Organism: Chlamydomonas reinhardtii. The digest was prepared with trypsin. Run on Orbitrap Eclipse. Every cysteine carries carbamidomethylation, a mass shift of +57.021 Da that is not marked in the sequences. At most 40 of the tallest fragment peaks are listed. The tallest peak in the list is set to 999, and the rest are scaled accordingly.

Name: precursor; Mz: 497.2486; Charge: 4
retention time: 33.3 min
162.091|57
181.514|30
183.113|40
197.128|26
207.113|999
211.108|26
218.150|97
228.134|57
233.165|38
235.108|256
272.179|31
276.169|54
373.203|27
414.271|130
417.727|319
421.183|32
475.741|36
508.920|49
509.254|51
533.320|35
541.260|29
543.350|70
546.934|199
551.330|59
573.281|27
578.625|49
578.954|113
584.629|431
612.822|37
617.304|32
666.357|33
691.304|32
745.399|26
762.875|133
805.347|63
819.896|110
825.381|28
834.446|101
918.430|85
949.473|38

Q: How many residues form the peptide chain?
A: Residues: 18.

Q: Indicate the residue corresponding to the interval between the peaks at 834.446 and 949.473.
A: Here the gap is 115.027, a match for aspartate (D) with its residue mass of 115.027.

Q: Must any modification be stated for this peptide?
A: No modifications to list.

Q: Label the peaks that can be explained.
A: {"y2": 218.150, "y4": 414.271, "y5": 551.330, "y5(2+)": 276.169, "y6": 666.357, "y8": 834.446, "y8(2+)": 417.727, "y9": 949.473, "y11(2+)": 612.822, "y14(2+)": 762.875, "y14(3+)": 508.920, "y15(2+)": 819.896, "y15(3+)": 546.934, "y16(3+)": 584.629, "b2": 235.108, "a2": 207.113, "int(PV)": 197.128, "int(LN)": 228.134, "int(PADH)": 421.183, "int(PADHPV)": 617.304, "y14(3+)+i": 509.254}

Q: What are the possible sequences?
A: SFLNGNEFKDPADHPVKA (confidence 99%)

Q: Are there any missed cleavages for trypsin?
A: The number of missed sites is 2: after K9 and K17.